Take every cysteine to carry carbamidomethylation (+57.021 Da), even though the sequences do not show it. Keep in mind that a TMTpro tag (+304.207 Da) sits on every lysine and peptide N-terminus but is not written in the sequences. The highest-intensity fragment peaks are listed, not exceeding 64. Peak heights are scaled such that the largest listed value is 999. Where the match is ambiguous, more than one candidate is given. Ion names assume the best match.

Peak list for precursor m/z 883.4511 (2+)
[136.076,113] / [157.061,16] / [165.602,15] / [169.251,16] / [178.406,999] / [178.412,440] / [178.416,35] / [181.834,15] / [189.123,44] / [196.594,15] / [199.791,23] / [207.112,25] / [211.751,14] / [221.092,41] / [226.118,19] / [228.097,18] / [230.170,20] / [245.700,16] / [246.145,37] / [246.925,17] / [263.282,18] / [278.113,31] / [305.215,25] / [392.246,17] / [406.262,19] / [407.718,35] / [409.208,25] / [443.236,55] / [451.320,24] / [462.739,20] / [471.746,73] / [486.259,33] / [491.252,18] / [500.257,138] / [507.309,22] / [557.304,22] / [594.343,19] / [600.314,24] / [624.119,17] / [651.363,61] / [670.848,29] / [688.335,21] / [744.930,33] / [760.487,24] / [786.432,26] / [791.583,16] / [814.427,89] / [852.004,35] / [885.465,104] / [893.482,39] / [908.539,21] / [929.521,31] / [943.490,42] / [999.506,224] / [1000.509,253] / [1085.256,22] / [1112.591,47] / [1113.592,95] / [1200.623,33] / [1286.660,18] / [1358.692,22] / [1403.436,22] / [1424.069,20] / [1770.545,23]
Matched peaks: y2 at 189.123, y3 at 246.145, y4 at 409.208, b1 at 406.262, b2 at 507.309, b3 at 594.343, b4 at 651.363, b5 at 814.427, b6 at 885.465, b8 at 999.506, b9 at 1112.591, b11 at 1286.660, a5 at 786.432, int(YGG) at 278.113, immonium Y at 136.076, tag ion at 305.215, b8 13C at 1000.509
Assignment: TTSGYAGGLSSAYGGL
Estimated probability: 0.99
Modifications: only the fixed ones
Bond coverage: 12 of 15
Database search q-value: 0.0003
Protein: Keratin, type II cytoskeletal 8 (KRT8, P05787)
Species: Homo sapiens
Termini: one end was not made by the enzyme
Stretches of unproven order: G15-L16

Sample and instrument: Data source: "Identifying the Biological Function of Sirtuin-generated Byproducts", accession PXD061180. Sample: Homo sapiens. Sample conditions: strain: HCT116; material: cell lysate; extract: soluble fraction after 48-58 °C heat gradient; multiplexed treatments: water control, O-acetyl-ADP-ribose, ADP-ribose, nicotinamide, NAD, AMP (1 mM each). Digest: trypsin. Spectra were acquired by HCD fragmentation; the instrument was Orbitrap Fusion Lumos.